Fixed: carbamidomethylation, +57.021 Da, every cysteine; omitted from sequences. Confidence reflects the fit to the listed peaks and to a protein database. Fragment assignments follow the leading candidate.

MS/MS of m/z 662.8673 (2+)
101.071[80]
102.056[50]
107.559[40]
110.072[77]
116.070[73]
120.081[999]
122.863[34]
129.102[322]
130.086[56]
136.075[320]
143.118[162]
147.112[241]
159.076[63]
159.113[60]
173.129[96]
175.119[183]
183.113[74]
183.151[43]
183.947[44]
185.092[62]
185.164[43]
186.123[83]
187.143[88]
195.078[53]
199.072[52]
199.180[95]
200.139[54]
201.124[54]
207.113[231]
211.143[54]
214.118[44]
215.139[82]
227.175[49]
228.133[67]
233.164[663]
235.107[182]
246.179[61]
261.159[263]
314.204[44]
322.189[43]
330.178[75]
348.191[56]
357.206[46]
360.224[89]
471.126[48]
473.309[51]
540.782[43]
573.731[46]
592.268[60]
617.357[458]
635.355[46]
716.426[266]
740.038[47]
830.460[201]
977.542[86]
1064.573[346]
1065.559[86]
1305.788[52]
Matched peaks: [(120.081, "imm(F)"), (129.102, "y1-H2O"), (130.086, "y1-NH3"), (147.112, "y1"), (173.129, "internal-SI-CO"), (183.113, "internal-SI-H2O"), (186.123, "internal-NV-CO"), (200.139, "internal-IN-CO"), (201.124, "internal-SI"), (207.113, "internal-FS-CO"), (214.118, "internal-NV"), (228.133, "internal-IN"), (233.164, "a2"), (235.107, "internal-FS"), (246.179, "y2"), (261.159, "b2"), (330.178, "b3-H2O"), (348.191, "b3"), (360.224, "y3"), (473.309, "y4"), (592.268, "b5-NH3"), (617.357, "y6"), (716.426, "y7"), (830.460, "y8"), (977.542, "y9"), (1064.573, "y10")]
Possible sequences:
  IFSFNVGSINVK, probability 99%
Theoretical neutral mass: 1323.7187 Da
Error: +1.0 ppm
Intensity explained: 69%
Bond coverage: 9 of 11
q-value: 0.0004

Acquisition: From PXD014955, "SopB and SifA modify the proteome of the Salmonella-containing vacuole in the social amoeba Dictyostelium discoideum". Organisms in this study: Dictyostelium discoideum and Salmonella enterica subsp. enterica serovar Typhimurium str. 14028S. The sample: fraction: gel slice 3. The digestion used trypsin. For these measurements the instrument was Q Exactive and fragmentation was done by HCD.